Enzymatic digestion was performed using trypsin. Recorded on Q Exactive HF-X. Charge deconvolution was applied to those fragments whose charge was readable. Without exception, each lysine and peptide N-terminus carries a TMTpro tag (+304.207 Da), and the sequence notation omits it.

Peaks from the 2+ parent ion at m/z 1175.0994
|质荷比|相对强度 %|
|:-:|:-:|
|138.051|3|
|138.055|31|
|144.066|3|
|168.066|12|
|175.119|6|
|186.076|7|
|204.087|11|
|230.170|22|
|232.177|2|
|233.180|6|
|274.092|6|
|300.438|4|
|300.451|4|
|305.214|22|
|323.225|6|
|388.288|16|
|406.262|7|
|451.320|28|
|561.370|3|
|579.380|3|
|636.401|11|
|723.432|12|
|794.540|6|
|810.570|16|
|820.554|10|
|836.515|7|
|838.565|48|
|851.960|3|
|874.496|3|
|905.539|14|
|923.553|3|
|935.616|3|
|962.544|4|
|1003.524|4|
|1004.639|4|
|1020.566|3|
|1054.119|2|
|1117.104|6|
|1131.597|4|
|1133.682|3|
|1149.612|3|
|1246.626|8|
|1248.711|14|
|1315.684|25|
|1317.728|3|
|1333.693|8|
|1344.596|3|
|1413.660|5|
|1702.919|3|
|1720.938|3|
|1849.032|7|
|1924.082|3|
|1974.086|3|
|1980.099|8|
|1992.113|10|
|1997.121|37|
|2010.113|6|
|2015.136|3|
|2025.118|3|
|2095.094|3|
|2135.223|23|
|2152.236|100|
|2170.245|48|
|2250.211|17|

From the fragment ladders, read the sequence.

Neutral mass 2348.184 Da (precursor m/z 1175.0994, 2+).

Reading from the C-terminal end, the y series starts at water plus a proton (19.018):
y1 451.320: +432.302 = K(+304.21)
y2 579.380: +128.060 = Q
y3 636.401: +57.021 = G
y4 723.432: +87.031 = S
y5 836.515: +113.083 = L/I
y6 1003.524: +167.009 = S(+79.97)
Gap from the last y ion to MH+: 1345.67 = a gap of unknown composition

Start at 1.007 (a proton) and follow the b series from the N-terminus:
b1 406.262: +405.255 = T with the terminal +304.21
b2 838.565: +432.303 = K(+304.21)
b3 935.616: +97.051 = P

Across the two ladders, b 935.616 to the complement of y 1003.524: 411.06 = a gap of unknown composition

Reading, N- to C-terminus: TKP(411.06 Da)S[+79.9663]LSGQK (unresolved stretches are given as masses). L = Leu or Ile.

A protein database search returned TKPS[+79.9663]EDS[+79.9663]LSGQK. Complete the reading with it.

411.06 Da is S[+79.9663]ED, whose residues add up to 411.068.
The peptide's calculated mass is 2348.185 Da.

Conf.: high, 99%
Peak annotations: 305.214 (tag ion), 406.262 (b1), 451.320 (y1), 561.370 (y2-H2O), 579.380 (y2), 636.401 (y3), 723.432 (y4), 810.570 (a2), 820.554 (b2-H2O), 836.515 (y5), 838.565 (b2), 905.539 (y6-H3PO4), 935.616 (b3), 1003.524 (y6), 1004.639 (b4-H3PO4), 1020.566 (y7-H3PO4), 1133.682 (b5-H3PO4), 1149.612 (y8-H3PO4), 1248.711 (b6-H3PO4), 1413.660 (y10-H3PO4)